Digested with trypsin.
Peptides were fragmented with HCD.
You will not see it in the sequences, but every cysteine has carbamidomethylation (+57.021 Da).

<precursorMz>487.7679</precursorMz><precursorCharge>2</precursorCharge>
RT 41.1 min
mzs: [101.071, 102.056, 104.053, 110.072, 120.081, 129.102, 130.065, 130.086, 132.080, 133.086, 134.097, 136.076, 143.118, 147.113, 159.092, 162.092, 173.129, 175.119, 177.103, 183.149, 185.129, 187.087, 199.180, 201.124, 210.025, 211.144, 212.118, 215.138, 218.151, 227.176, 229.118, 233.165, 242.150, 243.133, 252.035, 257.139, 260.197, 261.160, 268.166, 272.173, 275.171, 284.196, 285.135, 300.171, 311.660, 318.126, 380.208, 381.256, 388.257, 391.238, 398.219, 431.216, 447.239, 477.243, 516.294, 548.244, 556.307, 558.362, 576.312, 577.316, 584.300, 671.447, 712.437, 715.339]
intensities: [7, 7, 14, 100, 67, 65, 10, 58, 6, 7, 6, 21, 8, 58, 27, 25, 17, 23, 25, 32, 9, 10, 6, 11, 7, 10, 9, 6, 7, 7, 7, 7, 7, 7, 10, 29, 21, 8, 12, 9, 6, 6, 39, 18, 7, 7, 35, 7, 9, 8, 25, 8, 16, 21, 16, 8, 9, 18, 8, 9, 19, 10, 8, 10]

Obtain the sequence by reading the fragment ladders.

Given a precursor m/z of 487.7679 and a charge of 2+, the neutral mass equals 973.521 Da.

The y series is read from the C-terminus and starts from water plus a proton (19.018):
y1 147.113: +128.095 = K
y2 260.197: +113.084 = L/I
y3 391.238: +131.041 = M
y4 577.316: +186.078 = W
Difference between MH+ and the last y ion: 397.21 = an unassigned stretch

From a start of one proton (1.007), the b ions read from the N-terminal end:
b2 285.135: +284.128 = a gap that could be F + H
b3 398.219: +113.084 = L/I
b4 584.300: +186.081 = W
b5 715.339: +131.039 = M
End of the b ladder to MH+ - H2O: 241.18 = a gap that could be K + L/I

These singly charged ions give only part of the sequence: <gap 284.128>LWMLK. Any L could be I.

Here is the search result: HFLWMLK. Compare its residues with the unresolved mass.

284.128 = HF (calculated 284.127)
Peptide mass: 973.521 Da (calculated).

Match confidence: probable, 95%
Labelled peaks:
104.053 → immonium M
110.072 → immonium H
120.081 → immonium F
129.102 → y1-H2O
130.086 → y1-NH3
147.113 → y1
159.092 → immonium W
233.165 → internal FL-CO
257.139 → a2
260.197 → y2
261.160 → internal FL
272.173 → internal LW-CO
285.135 → b2
300.171 → internal LW
318.126 → internal WM
380.208 → b3-H2O
391.238 → y3
398.219 → b3
447.239 → internal FLW
556.307 → a4
577.316 → y4
584.300 → b4
715.339 → b5